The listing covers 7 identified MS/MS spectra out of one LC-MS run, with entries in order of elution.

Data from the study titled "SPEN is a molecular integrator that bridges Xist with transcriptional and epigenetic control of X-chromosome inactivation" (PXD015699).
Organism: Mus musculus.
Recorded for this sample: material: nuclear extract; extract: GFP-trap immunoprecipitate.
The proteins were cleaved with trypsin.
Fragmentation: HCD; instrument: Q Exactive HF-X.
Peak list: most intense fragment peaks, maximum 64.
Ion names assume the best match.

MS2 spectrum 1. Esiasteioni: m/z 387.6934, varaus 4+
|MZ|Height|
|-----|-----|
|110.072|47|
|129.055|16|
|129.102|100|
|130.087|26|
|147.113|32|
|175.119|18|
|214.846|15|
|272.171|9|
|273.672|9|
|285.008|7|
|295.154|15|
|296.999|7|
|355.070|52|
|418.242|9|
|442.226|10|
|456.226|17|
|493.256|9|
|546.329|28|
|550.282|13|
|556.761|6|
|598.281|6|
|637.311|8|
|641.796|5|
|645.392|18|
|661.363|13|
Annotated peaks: 110.072 [imm H]; 129.102 [y1-H2O]; 130.087 [y1-NH3]; 147.113 [y1]; 456.226 [b8²⁺]; 493.256 [y5]; 550.282 [y6]; 556.761 [b11²⁺]; 598.281 [b12-H2O²⁺]; 637.311 [y7]; 641.796 [b13-H2O²⁺]
Interpretation: RASSRSEHSGGTSTK (90%)

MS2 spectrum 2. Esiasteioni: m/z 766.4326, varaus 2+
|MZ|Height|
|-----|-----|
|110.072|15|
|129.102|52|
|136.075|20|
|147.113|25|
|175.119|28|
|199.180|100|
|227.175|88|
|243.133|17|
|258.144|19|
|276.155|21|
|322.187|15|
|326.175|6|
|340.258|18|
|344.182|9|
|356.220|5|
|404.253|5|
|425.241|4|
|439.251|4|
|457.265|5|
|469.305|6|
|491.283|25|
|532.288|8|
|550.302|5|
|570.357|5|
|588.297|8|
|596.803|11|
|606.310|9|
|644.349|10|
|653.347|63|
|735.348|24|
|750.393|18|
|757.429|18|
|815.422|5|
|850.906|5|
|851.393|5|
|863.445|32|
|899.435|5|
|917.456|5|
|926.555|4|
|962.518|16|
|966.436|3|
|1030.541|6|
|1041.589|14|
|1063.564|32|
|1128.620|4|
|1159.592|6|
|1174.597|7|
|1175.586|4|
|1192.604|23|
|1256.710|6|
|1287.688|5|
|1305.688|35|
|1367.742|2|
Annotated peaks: 129.102 [y1-H2O]; 147.113 [y1]; 199.180 [a2]; 227.175 [b2]; 243.133 [internal LE]; 258.144 [y2-H2O]; 276.155 [y2]; 340.258 [b3]; 344.182 [internal LET]; 356.220 [internal ILE]; 404.253 [y3]; 457.265 [internal ILET]; 469.305 [b4]; 491.283 [y4]; 532.288 [y9²⁺]; 570.357 [b5]; 588.297 [y5-H2O]; 596.803 [y10²⁺]; 606.310 [y5]; 644.349 [y11-H2O²⁺]; 653.347 [y11²⁺]; 735.348 [y6]; 757.429 [parent-H2O²⁺]; 863.445 [y7]; 926.555 [b8]; 962.518 [y8]; 1041.589 [b9]; 1063.564 [y9]; 1128.620 [b10]; 1174.597 [y10-H2O]; 1175.586 [y10-NH3]; 1192.604 [y10]; 1256.710 [b11]; 1287.688 [y11-H2O]; 1305.688 [y11]; 1367.742 [b12-H2O]
Interpretation: LILETVKEDSKEK (99%)

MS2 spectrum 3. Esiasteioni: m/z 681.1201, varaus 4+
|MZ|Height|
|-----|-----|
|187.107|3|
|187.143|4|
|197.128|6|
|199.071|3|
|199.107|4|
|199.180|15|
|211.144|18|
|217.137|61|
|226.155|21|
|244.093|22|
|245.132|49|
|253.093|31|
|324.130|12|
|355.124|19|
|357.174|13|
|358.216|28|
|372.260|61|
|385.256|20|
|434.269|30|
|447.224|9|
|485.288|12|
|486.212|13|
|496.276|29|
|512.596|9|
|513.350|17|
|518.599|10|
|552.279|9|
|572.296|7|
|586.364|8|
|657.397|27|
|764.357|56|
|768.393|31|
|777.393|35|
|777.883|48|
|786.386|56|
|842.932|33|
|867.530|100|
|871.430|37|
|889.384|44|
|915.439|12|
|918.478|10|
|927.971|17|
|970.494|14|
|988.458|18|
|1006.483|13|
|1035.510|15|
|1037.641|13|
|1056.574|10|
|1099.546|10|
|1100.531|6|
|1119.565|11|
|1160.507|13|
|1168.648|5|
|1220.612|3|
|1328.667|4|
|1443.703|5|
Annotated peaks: 197.128 [b2]; 372.260 [y3]; 434.269 [y8²⁺]; 447.224 [b13³⁺]; 496.276 [internal PLAVD]; 518.599 [b15³⁺]; 586.364 [y5]; 657.397 [y6]; 768.393 [b15-H2O²⁺]; 777.393 [b15²⁺]; 842.932 [b16²⁺]; 867.530 [y8]; 871.430 [b17²⁺]; 927.971 [b18²⁺]; 1037.641 [y10]
Interpretation: VPHSEHAKAPMGPLTMGLPLAVDPKK (90%)
Probably co-isolated: MILIQDGSQNTNVDKPLR, charge 3, m/z 681.36; its peaks: 245.132 [b2]; 358.216 [b3]; 385.256 [y3]; 513.350 [y4]; 1056.574 [y9]

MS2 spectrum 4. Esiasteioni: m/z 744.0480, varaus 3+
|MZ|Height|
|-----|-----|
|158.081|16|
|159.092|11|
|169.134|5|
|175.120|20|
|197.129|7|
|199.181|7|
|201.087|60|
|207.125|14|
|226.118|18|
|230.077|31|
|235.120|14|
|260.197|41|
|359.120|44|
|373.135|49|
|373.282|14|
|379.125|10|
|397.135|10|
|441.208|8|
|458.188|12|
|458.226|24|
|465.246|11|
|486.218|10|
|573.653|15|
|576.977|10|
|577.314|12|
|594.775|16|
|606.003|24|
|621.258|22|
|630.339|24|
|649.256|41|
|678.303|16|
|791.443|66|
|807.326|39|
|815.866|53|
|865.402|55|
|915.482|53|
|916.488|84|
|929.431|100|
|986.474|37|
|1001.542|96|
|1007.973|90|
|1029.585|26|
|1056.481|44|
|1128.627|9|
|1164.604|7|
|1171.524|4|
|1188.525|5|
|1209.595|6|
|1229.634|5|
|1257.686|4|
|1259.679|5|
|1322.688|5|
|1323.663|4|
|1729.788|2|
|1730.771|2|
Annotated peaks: 260.197 [y2]; 373.282 [y3]; 397.135 [b4-H2O]; 594.775 [b11²⁺]; 621.258 [a6]; 649.256 [b6]; 791.443 [y14²⁺]; 807.326 [b8]; 815.866 [b15²⁺]; 865.402 [b16²⁺]; 929.431 [b17²⁺]; 1729.788 [b16]
Interpretation: [-17.0265]-QESSPHGTPQRPVDMVQLLK (90%)

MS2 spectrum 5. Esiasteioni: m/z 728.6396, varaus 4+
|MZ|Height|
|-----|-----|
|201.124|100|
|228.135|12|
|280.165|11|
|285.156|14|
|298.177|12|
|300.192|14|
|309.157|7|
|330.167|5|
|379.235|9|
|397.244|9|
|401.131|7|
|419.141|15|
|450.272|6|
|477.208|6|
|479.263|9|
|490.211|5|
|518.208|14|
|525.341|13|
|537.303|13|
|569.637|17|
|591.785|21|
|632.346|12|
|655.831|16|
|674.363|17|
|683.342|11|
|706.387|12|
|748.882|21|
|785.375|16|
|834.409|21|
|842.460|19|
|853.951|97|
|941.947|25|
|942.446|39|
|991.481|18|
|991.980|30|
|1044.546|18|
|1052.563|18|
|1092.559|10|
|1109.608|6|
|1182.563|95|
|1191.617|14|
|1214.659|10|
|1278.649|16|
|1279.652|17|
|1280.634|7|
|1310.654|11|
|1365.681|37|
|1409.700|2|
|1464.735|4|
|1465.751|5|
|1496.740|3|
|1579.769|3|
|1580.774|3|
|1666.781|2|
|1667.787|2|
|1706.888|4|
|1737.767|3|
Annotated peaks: 201.124 [b2]; 228.135 [internal NL]; 280.165 [internal PLS-H2O]; 285.156 [internal NLG]; 298.177 [internal PLS]; 309.157 [internal PPN]; 330.167 [b3]; 397.244 [internal PLSV]; 479.263 [internal PPNLG]; 525.341 [internal PLSVK]; 569.637 [y16³⁺]; 591.785 [y11²⁺]; 655.831 [y12²⁺]; 748.882 [y14²⁺]; 785.375 [y7]; 842.460 [y24³⁺]; 853.951 [y16²⁺]; 1052.563 [y20²⁺]; 1092.559 [b11]; 1182.563 [y11]; 1214.659 [y23²⁺]; 1310.654 [y12]; 1496.740 [y14]; 1706.888 [y16]
Interpretation: SIEGPPNLGINLPLSVKPATQNSANHSR (90%)
Probably co-isolated: SIVSESDVSSFEIQHSGFVK, charge 3, m/z 728.03; its peaks: 300.192 [b3]; 450.272 [y4]; 537.303 [y5]; 674.363 [y6]; 1044.546 [y9]; 1191.617 [y10]; 1278.649 [y11]; 1365.681 [y12]; 1579.769 [y14]

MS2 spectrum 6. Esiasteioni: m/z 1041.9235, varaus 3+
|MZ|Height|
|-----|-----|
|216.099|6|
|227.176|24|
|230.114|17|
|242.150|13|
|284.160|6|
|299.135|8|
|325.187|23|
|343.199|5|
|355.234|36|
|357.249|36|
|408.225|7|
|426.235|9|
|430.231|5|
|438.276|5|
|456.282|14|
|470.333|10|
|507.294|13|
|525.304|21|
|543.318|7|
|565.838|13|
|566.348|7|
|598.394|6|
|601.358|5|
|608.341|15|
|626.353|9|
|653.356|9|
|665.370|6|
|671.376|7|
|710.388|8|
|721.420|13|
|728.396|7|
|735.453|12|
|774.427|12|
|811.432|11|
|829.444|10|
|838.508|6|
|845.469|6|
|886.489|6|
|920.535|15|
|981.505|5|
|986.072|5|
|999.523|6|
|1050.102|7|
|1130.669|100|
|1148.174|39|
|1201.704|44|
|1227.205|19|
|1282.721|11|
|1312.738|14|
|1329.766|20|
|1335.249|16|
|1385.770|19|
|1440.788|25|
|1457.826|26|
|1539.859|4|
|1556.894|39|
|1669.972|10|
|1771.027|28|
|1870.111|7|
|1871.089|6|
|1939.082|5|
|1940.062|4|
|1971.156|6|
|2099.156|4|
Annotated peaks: 216.099 [internal SQ]; 227.176 [b2]; 230.114 [internal QT]; 242.150 [internal IQ]; 325.187 [internal PVQ]; 343.199 [internal IQT]; 355.234 [b3]; 357.249 [y3]; 426.235 [internal TPVQ]; 430.231 [internal IQTS]; 438.276 [b4-H2O]; 456.282 [b4]; 470.333 [y4]; 525.304 [b5-H2O]; 543.318 [b5]; 565.838 [y10²⁺]; 598.394 [y5]; 601.358 [y11²⁺]; 626.353 [internal PVQTVT]; 653.356 [b6-H2O]; 671.376 [b6]; 710.388 [b7-H2O]; 728.396 [b7]; 735.453 [y6]; 811.432 [b8-H2O]; 829.444 [b8]; 920.535 [y8]; 986.072 [y18²⁺]; 1050.102 [y19²⁺]; 1130.669 [y10]; 1148.174 [y21²⁺]; 1201.704 [y11]; 1227.205 [y23²⁺]; 1282.721 [y24-NH3²⁺]; 1312.738 [y12-NH3]; 1329.766 [y12]; 1440.788 [y13-NH3]; 1457.826 [y13]; 1539.859 [y14-NH3]; 1556.894 [y14]; 1669.972 [y15]; 1771.027 [y16]; 1870.111 [y17]; 1971.156 [y18]
Interpretation: IIQTSQGTPVQTVTIVQQAPLGQHQLPIK (99%)

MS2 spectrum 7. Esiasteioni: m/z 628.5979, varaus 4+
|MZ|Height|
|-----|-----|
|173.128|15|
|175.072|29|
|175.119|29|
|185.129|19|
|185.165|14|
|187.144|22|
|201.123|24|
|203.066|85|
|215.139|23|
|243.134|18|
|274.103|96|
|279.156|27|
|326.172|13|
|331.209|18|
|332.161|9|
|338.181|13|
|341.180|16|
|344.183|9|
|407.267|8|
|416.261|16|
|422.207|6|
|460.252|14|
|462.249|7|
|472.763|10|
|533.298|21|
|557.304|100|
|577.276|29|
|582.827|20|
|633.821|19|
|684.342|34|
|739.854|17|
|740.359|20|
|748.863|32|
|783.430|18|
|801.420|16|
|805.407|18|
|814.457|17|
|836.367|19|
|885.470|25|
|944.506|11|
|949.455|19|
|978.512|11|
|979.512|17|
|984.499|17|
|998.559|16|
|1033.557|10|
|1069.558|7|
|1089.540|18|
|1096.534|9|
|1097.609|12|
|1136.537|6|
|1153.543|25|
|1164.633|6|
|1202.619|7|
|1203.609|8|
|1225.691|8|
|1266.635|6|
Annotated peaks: 175.119 [y1]; 279.156 [y5²⁺]; 331.209 [y3]; 332.161 [b3-H2O]; 407.267 [internal PPVL]; 460.252 [y4]; 462.249 [internal PHQV]; 557.304 [y5]; 814.457 [y15²⁺]; 998.559 [y9]; 1225.691 [y11]
Interpretation: YSVPPVLQPAPHQVITNLPEGVR (90%)
Probably co-isolated: SDALETLGFLNHYQM[+15.9949]K, charge 3, m/z 628.31; its peaks: 203.066 [b2]; 274.103 [b3]; 422.207 [y3]; 949.455 [y7]; 1153.543 [y9]; 1266.635 [y10]